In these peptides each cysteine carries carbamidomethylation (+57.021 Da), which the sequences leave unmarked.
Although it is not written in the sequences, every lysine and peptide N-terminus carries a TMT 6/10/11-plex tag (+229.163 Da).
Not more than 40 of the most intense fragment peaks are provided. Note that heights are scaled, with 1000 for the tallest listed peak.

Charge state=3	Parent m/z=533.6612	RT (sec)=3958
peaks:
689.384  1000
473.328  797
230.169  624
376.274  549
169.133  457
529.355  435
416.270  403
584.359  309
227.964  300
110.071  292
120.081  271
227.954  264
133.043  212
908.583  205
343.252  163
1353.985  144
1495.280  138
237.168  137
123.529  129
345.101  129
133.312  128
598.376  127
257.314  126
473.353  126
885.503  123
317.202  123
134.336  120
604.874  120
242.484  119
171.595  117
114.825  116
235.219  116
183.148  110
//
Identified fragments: imm C(cam) 133.043, whole tag 230.169, y2++ 237.168, b1 317.202, y1 376.274, b2 416.270, y2 473.328, b3 529.355, y3-NH3 584.359, b4 689.384, b6 885.503
Call: SVLCPVLQPK
Confidence in the match: 0.99
Modifications: only the fixed ones
Error: -0.8 ppm
Backbone bonds with an ion: 7 of 9
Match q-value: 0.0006
Source protein: Ras-related protein Rac1 (Rac1, P40792)
Species: Drosophila melanogaster
Precursor neutral mass: 1597.962 Da

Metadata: The sample material stems from Drosophila melanogaster. Conditions of this sample: material: embryos; time: 18-24 h after egg laying; extract: anti-HA immunoprecipitation; mixed conditions: BRWD3-HA IP and Oregon-R control IP, 3 replicates each. Peptides were produced with trypsin as the protease. Spectra from Orbitrap Fusion, fragmentation method HCD.